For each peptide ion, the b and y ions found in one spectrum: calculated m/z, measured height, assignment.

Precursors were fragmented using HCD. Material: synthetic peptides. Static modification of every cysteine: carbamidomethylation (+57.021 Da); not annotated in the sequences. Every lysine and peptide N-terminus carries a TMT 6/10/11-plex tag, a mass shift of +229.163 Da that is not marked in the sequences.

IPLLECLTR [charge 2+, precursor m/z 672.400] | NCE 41
- 175.119; 250 "y1"
- 276.167; 50 "y2"
- 343.254; 540 "b1"
- 389.251; 50 "y3"
- 440.307; 30 "b2"
- 549.281; 210 "y4"
- 553.391; 150 "b3"
- 666.475; 120 "b4"
- 678.324; 60 "y5"
- 791.408; 100 "y6"
- 795.518; 130 "b5"
- 904.492; 80 "y7"
- 955.548; 60 "b6"
- 1001.545; 1000 "y8"
- 1068.632; 10 "b7"

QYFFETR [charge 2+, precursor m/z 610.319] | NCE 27
- 175.119; 160 "y1"
- 276.167; 1000 "y2"
- 358.229; 140 "b1"
- 521.292; 60 "b2"
- 668.361; 110 "b3"
- 699.346; 40 "y5"
- 815.429; 120 "b4"
- 862.409; 120 "y6"
- 944.472; 640 "b5"
- 1045.519; 70 "b6"

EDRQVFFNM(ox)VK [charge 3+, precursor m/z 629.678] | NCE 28
- 376.276; 20 "y1"
- 474.240; 10 "b2"
- 475.344; 10 "y2"
- 576.306; 10 "b7 2+"
- 629.347; 440 "y8 2+"
- 630.341; 1000 "b3"
- 633.327; 20 "b8 2+"

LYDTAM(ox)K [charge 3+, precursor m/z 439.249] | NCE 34
- 262.159; 200 "y2 2+"
- 297.678; 240 "y3 2+"
- 348.202; 80 "y4 2+"
- 376.276; 1000 "y1"
- 506.318; 850 "b2"
- 523.311; 830 "y2"
- 594.348; 420 "y3"
- 621.345; 580 "b3"
- 695.396; 40 "y4"
- 722.392; 90 "b4"
- 793.429; 50 "b5"
- 810.423; 20 "y5"

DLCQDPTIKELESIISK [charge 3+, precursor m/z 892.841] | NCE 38
- 345.197; 750 "b1"
- 376.276; 340 "y1"
- 458.281; 270 "b2"
- 463.308; 550 "y2"
- 576.392; 350 "y3"
- 618.312; 170 "b3"
- 689.476; 100 "y4"
- 746.370; 120 "b4"
- 752.971; 110 "y9 2+"
- 765.424; 120 "b9 2+"
- 776.508; 210 "y5"
- 809.513; 60 "y10 2+"
- 829.945; 180 "b10 2+"
- 860.037; 20 "y11 2+"
- 861.397; 1000 "b5"
- 886.487; 80 "b11 2+"
- 905.551; 130 "y6"
- 908.563; 630 "y12 2+"
- 951.008; 110 "b12 2+"
- 966.077; 20 "y13 2+"
- 994.524; 90 "b13 2+"
- 1018.635; 90 "y7"
- 1030.106; 20 "y14 2+"
- 1051.066; 50 "b14 2+"
- 1059.498; 50 "b7"
- 1107.608; 30 "b15 2+"
- 1110.121; 20 "y15 2+"
- 1147.677; 60 "y8"
- 1166.664; 10 "y16 2+"
- 1172.582; 40 "b8"
- 1504.935; 10 "y9"

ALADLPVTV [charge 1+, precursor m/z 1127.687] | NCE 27
- 301.207; 40 "b1"
- 414.291; 90 "b2"
- 415.255; 70 "y4"
- 485.328; 110 "b3"
- 528.339; 20 "y5"
- 600.355; 750 "b4"
- 713.440; 1000 "b5"
- 810.492; 60 "b6"
- 827.487; 10 "y8"
- 909.561; 180 "b7"
- 1010.608; 110 "b8"

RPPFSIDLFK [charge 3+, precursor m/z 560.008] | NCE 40
- 193.639; 10 "b1 2+"
- 262.176; 10 "y2 2+"
- 290.692; 20 "b3 2+"
- 364.226; 40 "b4 2+"
- 376.231; 30 "y4 2+"
- 376.276; 410 "y1"
- 386.271; 170 "b1"
- 407.742; 180 "b5 2+"
- 464.284; 40 "b6 2+"
- 521.798; 1000 "b7 2+"
- 523.344; 540 "y2"
- 578.340; 80 "b8 2+"
- 636.428; 390 "y3"
- 646.876; 60 "y9 2+"
- 651.874; 40 "b9 2+"
- 727.445; 20 "b4"
- 751.455; 310 "y4"
- 814.477; 60 "b5"
- 864.539; 60 "y5"
- 927.561; 20 "b6"
- 951.571; 70 "y6"
- 1042.588; 280 "b7"
- 1098.640; 20 "y7"
- 1155.672; 40 "b8"
- 1195.692; 20 "y8"
- 1292.745; 40 "y9"
- 1302.741; 20 "b9"

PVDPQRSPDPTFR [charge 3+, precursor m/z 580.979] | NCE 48
- 175.119; 490 "y1"
- 322.187; 80 "y2"
- 327.223; 30 "b1"
- 423.235; 30 "y3"
- 426.291; 190 "b2"
- 461.769; 20 "b6 2+"
- 505.285; 20 "b7 2+"
- 520.288; 1000 "y4"
- 541.318; 690 "b3"
- 600.810; 30 "y10 2+"
- 611.325; 40 "b9 2+"
- 635.315; 20 "y5"
- 638.371; 10 "b4"
- 732.367; 20 "y6"
- 819.400; 30 "y7"

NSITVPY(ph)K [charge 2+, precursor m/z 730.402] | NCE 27
- 344.213; 150 "b1"
- 376.276; 90 "y1"
- 431.245; 170 "b2"
- 544.329; 350 "b3"
- 645.377; 340 "b4"
- 716.358; 1000 "y3"
- 744.445; 700 "b5"
- 815.427; 230 "y4"
- 916.474; 280 "y5"
- 1029.558; 50 "y6"
- 1116.590; 60 "y7"